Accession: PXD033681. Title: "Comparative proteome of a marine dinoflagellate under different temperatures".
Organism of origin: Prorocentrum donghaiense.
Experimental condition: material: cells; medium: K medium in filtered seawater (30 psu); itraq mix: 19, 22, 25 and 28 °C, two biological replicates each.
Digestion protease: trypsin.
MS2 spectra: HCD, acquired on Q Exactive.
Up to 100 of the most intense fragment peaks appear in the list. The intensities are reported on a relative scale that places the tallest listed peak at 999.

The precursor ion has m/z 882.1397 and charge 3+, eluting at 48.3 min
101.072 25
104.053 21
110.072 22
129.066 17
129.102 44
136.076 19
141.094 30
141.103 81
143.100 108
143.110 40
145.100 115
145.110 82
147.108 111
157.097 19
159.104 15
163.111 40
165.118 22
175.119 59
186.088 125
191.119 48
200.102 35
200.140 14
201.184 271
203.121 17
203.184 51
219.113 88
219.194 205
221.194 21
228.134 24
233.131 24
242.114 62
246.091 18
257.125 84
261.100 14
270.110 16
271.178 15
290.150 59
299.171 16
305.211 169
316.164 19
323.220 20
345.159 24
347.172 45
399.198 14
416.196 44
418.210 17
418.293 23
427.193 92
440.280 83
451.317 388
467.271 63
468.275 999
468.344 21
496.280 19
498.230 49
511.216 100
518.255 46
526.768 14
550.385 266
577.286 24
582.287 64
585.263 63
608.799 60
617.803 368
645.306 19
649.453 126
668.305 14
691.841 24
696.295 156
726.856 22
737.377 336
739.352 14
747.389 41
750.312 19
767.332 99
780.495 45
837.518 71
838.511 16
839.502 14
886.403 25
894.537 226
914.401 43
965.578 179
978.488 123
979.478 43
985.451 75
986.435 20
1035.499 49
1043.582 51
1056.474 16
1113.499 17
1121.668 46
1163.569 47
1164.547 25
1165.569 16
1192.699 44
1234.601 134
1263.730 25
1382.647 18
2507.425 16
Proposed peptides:
1. [iTRAQ8plex]-YPGDPQGQAFSAGVAGGMVVK[iTRAQ8plex], probability 0.99
Mods: an iTRAQ 8-plex tag on the N-terminus and an iTRAQ 8-plex tag on K21 | Formula: C104[13C]14H186N30[15N]2O34S | Intensity explained: 46% | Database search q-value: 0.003 | Protein: Peptidylprolyl isomerase (PCOR1329_LOCUS55891, A0ABN9V9Q5) | Order not shown by the fragments: P2-D4, P5-S11, G13-V14
Labelled peaks: {"451.32": "y1", "550.39": "y2", "649.45": "y3", "780.50": "y4", "837.52": "y5", "894.54": "y6", "965.58": "y7", "1121.67": "y9", "1192.70": "y10", "468.28": "b1", "737.38": "b4", "440.28": "a1", "186.09": "int. AGG", "228.13": "int. AGV", "246.09": "int. GGM", "257.13": "int. GQA", "270.11": "int. PGD", "299.17": "int. AGVA", "345.16": "int. GGMV", "347.17": "int. QAF", "101.07": "imm(Q)", "104.05": "imm(M)", "136.08": "imm(Y)", "305.21": "tag ion"}